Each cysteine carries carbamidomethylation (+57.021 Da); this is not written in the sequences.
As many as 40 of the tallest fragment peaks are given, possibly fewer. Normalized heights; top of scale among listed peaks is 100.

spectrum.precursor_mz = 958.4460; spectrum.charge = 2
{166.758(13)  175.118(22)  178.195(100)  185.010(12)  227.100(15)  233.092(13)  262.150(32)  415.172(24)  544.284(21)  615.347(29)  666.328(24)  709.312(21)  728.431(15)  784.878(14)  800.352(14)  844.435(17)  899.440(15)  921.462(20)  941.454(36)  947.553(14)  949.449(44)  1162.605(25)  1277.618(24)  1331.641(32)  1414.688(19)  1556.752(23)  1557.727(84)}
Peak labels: 175.118 y1 +R, 262.150 y2 +S, 709.312 y7, 921.462 y9 +VL, 1162.605 y11 +QL, 1414.688 y13 +HD, 415.172 b3 +YNH, 949.449 precursor-H2O 2+
Peptide call: YNHSHDQLVLTGSSDSR
How sure: confident, 99%
Mods: none
Calculated mass: 1914.8820 Da
Error: -2.4 ppm
Bond coverage: 7 of 16
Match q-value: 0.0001
Protein: EARP and GARP complex-interacting protein 1 (EIPR1, Q53HC9)
Precursor neutral mass: 1914.877 Da

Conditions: Origin (species): Homo sapiens. The digest was prepared with trypsin. The spectra were recorded on Orbitrap Fusion Lumos.